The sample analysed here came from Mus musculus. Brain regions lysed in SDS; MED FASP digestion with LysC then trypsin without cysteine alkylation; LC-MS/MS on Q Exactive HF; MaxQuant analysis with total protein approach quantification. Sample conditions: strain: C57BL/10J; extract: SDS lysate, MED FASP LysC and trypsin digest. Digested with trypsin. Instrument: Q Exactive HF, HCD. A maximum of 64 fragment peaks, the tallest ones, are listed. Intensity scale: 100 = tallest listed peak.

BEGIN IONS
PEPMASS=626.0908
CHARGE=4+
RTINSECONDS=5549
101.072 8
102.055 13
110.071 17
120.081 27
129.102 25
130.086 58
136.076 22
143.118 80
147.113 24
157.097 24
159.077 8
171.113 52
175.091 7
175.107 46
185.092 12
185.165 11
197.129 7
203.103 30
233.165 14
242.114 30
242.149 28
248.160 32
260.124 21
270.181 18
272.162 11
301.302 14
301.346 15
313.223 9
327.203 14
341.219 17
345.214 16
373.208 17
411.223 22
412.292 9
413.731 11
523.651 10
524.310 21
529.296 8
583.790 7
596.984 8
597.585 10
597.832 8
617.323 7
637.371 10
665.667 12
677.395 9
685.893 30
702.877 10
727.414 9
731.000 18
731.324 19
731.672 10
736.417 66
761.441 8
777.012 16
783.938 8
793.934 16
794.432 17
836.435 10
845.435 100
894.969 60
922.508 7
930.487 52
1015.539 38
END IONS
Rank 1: TTGLVGLAVCDTPHERLTILYTK
Assignment confidence: very high, 99%
Chemical formula: C111H185N29O34S
Monoisotopic mass: 2500.3359 Da
Backbone bonds with an ion: 16 of 22
Species: Mus musculus
Measured neutral mass: 2500.334 Da
Order taken from the database: H14-I19
Fragment annotation:
102.055 immonium E
110.071 immonium H
129.102 y1-H2O+
130.086 y1-NH3+
136.076 immonium Y
143.118 internal-GL-CO
147.113 y1+
157.097 internal-VG
159.077 internal-TG
171.113 internal-GL
175.107 a2+
185.092 b2-H2O+
203.103 b2+
242.114 b3-H2O+
242.149 internal-GLA
248.160 y2+
260.124 b3+
270.181 internal-GLV
272.162 internal-TGL
327.203 internal-GLVG
341.219 internal-VGLA
345.214 a4+
373.208 b4+
411.223 y3+
524.310 y4+
529.296 b6+
596.984 y15+++
637.371 y10++
685.893 y11++
727.414 y12-H2O++
736.417 y12++
793.934 y13++
794.432 y13++ isotope
836.435 y14-H2O++
845.435 y14++
894.969 y15++
930.487 y16++
1015.539 y18++